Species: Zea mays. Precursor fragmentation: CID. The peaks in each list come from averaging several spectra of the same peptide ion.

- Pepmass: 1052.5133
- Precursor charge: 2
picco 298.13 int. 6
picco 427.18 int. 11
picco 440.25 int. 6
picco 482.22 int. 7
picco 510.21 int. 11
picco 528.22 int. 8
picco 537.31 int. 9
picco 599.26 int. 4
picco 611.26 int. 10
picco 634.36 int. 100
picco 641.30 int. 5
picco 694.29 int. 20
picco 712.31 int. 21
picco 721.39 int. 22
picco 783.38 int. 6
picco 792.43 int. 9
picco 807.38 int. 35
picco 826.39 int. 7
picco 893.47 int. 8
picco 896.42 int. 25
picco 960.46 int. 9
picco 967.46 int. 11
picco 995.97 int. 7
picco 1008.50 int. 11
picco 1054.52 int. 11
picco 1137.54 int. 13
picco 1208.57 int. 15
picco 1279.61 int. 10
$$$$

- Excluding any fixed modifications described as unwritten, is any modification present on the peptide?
  Yes. To report: acetylation on the N-terminus.

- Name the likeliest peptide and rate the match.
  [+42.0106]-AAPAEETLAAEDTASPPPPAR, probability 99%

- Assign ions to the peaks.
    298.13 internal-PAE
  427.18 internal-PAEE
  440.25 y4
  482.22 b5
  528.22 internal-PAEET
  537.31 y5
  611.26 b6
  634.36 y6
  641.30 internal-PAEETL
  694.29 b7-18
  712.31 b7
  721.39 y7
  792.43 y8
  807.38 b8-18
  893.47 y9
  896.42 b9
  960.46 y19(2+)
  967.46 b10
  995.97 y20(2+)
  1008.50 y10
  1137.54 y11
  1208.57 y12
  1279.61 y13